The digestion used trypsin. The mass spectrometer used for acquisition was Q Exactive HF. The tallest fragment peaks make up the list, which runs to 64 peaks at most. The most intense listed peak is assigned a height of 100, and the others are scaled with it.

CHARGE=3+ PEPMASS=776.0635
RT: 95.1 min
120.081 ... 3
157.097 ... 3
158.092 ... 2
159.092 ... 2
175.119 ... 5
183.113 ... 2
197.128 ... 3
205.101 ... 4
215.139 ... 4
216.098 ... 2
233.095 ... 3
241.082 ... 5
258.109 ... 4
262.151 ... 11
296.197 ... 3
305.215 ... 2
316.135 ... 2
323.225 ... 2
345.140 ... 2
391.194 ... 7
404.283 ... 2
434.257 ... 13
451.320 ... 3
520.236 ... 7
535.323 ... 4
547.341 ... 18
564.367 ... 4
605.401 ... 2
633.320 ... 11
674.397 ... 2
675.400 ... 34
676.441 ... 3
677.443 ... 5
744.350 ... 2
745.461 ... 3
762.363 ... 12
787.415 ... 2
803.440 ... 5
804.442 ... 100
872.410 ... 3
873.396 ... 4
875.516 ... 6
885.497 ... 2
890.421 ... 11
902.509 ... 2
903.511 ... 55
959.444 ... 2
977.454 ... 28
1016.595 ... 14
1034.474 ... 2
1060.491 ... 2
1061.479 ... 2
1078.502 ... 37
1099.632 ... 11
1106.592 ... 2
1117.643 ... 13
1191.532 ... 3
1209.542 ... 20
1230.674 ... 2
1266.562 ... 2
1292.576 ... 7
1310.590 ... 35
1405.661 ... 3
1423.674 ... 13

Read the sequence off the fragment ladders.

The precursor m/z of 776.0635 at charge 3+ translates to a neutral mass of 2325.169 Da.

Take water plus a proton (19.018) as the start and read the y series from the C-terminus:
y1 175.119: +156.101 = R
y2 262.151: +87.032 = S
y3 391.194: +129.043 = E
y4 520.236: +129.042 = E
y5 633.320: +113.084 = L/I
y6 762.363: +129.043 = E
y7 890.421: +128.058 = Q
y8 977.454: +87.033 = S
y9 1078.502: +101.048 = T
y10 1209.542: +131.040 = M
y11 1310.590: +101.048 = T
y12 1423.674: +113.084 = L/I
Last y ion to whole peptide (MH+): 902.50 = a stretch of undetermined residues

b series (read from the N-terminus; start 1.007, a proton):
b1 434.257: +433.250 = E with the terminal +304.21
b2 547.341: +113.084 = L/I
b3 675.400: +128.059 = Q
b4 804.442: +129.042 = E
b5 903.511: +99.069 = V
b6 1016.595: +113.084 = L/I
b7 1117.643: +101.048 = T

Record: peptide (+304.21)-ELQEVITMTSQELEESR, matched; mass 2325.169 Da, calculated. The masses do not tell L from I, so that choice is not read from the ladders.

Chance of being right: 99%
Ion assignments: {"175.119": "y1", "262.151": "y2", "391.194": "y3", "520.236": "y4", "633.320": "y5", "762.363": "y6", "890.421": "y7", "977.454": "y8", "1078.502": "y9", "1209.542": "y10", "1310.590": "y11", "1423.674": "y12", "434.257": "b1", "547.341": "b2", "675.400": "b3", "804.442": "b4", "903.511": "b5", "1016.595": "b6", "1117.643": "b7", "158.092": "y1-NH3", "744.350": "y6-H2O", "872.410": "y7-H2O", "873.396": "y7-NH3", "959.444": "y8-H2O", "1060.491": "y9-H2O", "1061.479": "y9-NH3", "1191.532": "y10-H2O", "1292.576": "y11-H2O", "1405.661": "y12-H2O", "787.415": "b4-NH3", "885.497": "b5-H2O", "1099.632": "b7-H2O", "1230.674": "b8-H2O", "875.516": "a5", "197.128": "int IT-H2O", "205.101": "int TM-CO", "215.139": "int IT", "216.098": "int SQ", "233.095": "int TM", "258.109": "int QE", "345.140": "int SQE", "305.215": "whole tag"}